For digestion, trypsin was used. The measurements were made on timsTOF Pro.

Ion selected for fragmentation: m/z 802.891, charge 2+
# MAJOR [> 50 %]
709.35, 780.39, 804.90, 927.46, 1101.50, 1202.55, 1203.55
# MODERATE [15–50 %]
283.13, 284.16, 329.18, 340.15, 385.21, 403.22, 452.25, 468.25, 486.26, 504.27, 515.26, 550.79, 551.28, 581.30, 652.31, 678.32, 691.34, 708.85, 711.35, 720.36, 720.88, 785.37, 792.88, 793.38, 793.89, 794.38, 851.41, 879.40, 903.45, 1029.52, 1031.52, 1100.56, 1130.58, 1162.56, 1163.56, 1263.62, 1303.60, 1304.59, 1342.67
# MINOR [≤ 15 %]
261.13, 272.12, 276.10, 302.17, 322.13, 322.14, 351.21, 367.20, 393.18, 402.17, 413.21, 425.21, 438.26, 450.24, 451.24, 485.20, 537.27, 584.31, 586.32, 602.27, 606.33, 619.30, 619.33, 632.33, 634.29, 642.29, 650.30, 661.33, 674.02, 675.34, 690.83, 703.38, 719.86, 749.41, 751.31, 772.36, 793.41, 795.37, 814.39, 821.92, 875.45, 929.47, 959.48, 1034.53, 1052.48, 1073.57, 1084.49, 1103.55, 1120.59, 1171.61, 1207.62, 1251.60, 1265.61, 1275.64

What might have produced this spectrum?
{"TSLTTC(pam)FAQETFGK": "firm, 99%"}

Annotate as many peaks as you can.
351.21 is y3 +FGK, 452.25 is y4 +T, 581.30 is y5 +E, 709.35 is y6 +Q, 780.39 is y7 +A, 927.46 is y8 +F, 1101.50 is y9 +C(pam), 1202.55 is y10 +T, 1303.60 is y11 +T, 652.31 is y11^2+, 708.85 is y12^2+ +L, 302.17 is b3 +TSL, 403.22 is b4 +T, 504.27 is b5 +T, 678.32 is b6 +C(pam), 691.34 is y6-H2O, 1084.49 is y9-NH3, 284.16 is b3-H2O, 385.21 is b4-H2O, 486.26 is b5-H2O, 793.89 is precursor-H2O^2+, 794.38 is precursor-NH3^2+, 1203.55 is y10 isotope, 1304.59 is y11 isotope

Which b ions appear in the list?
b3, b4, b5 and b6.